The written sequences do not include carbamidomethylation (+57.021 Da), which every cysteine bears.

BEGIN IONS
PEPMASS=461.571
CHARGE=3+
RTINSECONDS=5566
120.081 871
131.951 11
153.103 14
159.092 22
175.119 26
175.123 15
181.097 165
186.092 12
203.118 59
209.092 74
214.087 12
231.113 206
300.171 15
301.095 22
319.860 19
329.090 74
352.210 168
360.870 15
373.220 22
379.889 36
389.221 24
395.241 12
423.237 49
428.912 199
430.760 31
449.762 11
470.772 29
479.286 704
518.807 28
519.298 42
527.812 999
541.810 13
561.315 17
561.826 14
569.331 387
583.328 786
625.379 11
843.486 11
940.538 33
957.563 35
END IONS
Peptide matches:
1. FT[+79.9663]PPAFIRPTR (99%)
Formula: C62H96N17O17P | Calculated mass: 1381.6908 Da | Explained intensity: 74% | Cleavages seen: 6 of 10 | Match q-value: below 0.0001 | Order not fixed by the main ion series: F1-T2, F6-R8, P9-T10
What each peak is: 175.12: y1+; 373.22: y3+; 395.24: y6++; 430.76: y7++; 957.56: y8+; 479.29: y8++; 319.86: y8+++; 527.81: y9++; 352.21: y9+++; 329.09: b2+; 625.38: y5-NH3+; 843.49: y7-NH3+; 940.54: y8-NH3+; 470.77: y8-NH3++; 518.81: y9-H2O++; 519.30: y9-NH3++; 569.33: y10-H3PO4++; 231.11: b2-H3PO4+; 301.10: a2+; 428.91: parent-H3PO4+++; 120.08: Imm-F

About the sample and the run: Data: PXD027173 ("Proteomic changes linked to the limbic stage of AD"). The biological material was derived from Homo sapiens. Experimental condition: material: brain tissue, entorhinal cortex; clinical group: Alzheimer's disease (Braak stage III-IV); extract: Fe(III)-IMAC phosphopeptide enrichment. Peptides were produced with trypsin as the protease. Tandem mass spectra were obtained on Q Exactive HF by means of HCD fragmentation.